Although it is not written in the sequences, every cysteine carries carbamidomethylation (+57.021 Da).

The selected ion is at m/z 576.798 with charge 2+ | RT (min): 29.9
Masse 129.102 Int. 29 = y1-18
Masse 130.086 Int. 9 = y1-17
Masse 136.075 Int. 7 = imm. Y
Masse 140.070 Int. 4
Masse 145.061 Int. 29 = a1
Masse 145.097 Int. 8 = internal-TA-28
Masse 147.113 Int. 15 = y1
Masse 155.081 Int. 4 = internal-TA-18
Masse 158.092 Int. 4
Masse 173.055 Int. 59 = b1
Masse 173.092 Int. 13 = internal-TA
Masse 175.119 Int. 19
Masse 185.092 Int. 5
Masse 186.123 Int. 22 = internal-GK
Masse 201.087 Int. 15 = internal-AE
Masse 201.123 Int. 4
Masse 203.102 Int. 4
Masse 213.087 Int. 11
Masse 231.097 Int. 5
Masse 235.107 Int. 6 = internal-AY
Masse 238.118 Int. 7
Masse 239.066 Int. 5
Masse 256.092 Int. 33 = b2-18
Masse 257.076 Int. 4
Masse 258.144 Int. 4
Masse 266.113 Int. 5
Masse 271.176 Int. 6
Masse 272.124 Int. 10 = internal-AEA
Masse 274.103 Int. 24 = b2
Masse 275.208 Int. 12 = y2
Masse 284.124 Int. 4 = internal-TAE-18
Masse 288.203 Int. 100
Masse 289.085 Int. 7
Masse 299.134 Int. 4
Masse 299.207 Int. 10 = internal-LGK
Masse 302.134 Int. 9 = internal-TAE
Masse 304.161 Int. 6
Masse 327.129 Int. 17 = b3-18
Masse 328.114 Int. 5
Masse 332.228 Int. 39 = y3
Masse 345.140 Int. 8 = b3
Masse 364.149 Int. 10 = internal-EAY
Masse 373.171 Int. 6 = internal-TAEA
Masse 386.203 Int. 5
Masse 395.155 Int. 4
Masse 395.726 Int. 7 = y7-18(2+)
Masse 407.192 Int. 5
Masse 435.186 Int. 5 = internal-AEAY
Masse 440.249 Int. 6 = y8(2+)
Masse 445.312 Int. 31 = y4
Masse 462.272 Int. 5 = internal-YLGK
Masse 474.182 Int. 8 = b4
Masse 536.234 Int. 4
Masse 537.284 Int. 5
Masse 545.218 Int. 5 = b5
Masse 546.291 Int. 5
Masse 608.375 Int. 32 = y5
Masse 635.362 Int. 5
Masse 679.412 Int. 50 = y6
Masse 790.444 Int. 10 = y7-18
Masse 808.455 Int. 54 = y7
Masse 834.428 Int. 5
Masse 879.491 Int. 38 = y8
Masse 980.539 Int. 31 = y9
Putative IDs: {"[Carbamyl]-ETAEAYLGKK": "99%"}
Calculated mass: 1151.5823 Da; Intensity explained: 73%; Bonds covered: 9 of 9; Source protein: Endoplasmic reticulum chaperone BiP (HSPA5, P11021); Location: 155-164; Species: Homo sapiens; Precursor neutral mass: 1151.581 Da

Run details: Sample: Homo sapiens. Recorded for this sample: clinical group: histologically normal; time: fetal; material: testis; extract: basic reversed-phase peptide fractionation; method: basic reversed-phase fractionation, LTQ Orbitrap Elite; fraction: 11. Protein cleavage by trypsin. The spectra were recorded with HCD fragmentation.